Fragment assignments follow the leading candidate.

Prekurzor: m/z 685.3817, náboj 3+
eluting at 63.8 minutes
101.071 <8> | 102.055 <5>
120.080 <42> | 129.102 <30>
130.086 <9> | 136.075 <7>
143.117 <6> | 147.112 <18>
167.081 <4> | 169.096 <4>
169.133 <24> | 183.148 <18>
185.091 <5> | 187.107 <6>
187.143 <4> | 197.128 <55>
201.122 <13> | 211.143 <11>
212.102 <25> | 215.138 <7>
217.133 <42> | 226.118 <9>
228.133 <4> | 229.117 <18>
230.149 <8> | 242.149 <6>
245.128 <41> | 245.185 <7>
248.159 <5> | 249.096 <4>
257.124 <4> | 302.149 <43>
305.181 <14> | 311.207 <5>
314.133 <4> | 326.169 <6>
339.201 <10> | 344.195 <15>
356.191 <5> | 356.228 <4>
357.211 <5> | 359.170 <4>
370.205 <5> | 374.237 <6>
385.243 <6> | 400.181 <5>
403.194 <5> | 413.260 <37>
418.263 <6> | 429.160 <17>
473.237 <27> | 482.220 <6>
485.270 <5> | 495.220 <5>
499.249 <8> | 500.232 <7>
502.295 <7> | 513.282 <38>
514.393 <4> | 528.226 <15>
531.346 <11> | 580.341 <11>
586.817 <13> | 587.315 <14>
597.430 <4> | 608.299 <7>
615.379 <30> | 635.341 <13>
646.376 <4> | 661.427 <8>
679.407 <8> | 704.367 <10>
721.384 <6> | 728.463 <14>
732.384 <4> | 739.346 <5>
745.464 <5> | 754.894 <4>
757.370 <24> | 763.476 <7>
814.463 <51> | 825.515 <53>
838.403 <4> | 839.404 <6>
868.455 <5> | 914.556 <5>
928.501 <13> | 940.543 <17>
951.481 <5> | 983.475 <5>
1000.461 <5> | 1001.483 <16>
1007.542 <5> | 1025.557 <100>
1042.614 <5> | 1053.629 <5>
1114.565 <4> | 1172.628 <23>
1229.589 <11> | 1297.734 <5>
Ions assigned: Imm-Q = 101.071, Imm-E = 102.055, Imm-F = 120.080, y1-H2O = 129.102, y1-NH3 = 130.086, y1 = 147.112, b2 = 230.149, internal PSE = 314.133, internal LDP = 326.169, internal VPF = 344.195, internal QQV = 356.191, y3-H2O = 356.228, y3-NH3 = 357.211, internal IQQ = 370.205, y3 = 374.237, y7 2+ = 413.260, internal PSED = 429.160, internal PFLD = 473.237, y4-NH3 = 485.270, y4 = 502.295, internal PSEDV = 528.226, internal PIIQQ = 580.341, y5 = 615.379, internal PIIQQV = 679.407, y6 = 728.463, b7 = 757.370, y7 = 825.515, y8 = 940.543, b9-H2O = 983.475, b9 = 1001.483, y9 = 1053.629, b10 = 1114.565, b11 = 1229.589, y11 = 1297.734
Putative peptide: TKPSEDVPFLDPIIQQVK, very likely, 90%
Calculated monoisotopic mass: 2053.1096 Da
Explained intensity: 37%
Backbone bonds with an ion: 10 of 17
Precursor neutral mass: 2053.123 Da

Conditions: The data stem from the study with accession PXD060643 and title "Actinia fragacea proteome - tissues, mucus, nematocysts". Taxonomy: Actinia fragacea. The sample: extract: SDT buffer protein extract, trypsin digest. Digestion was done with trypsin. MS/MS acquired on Q Exactive HF.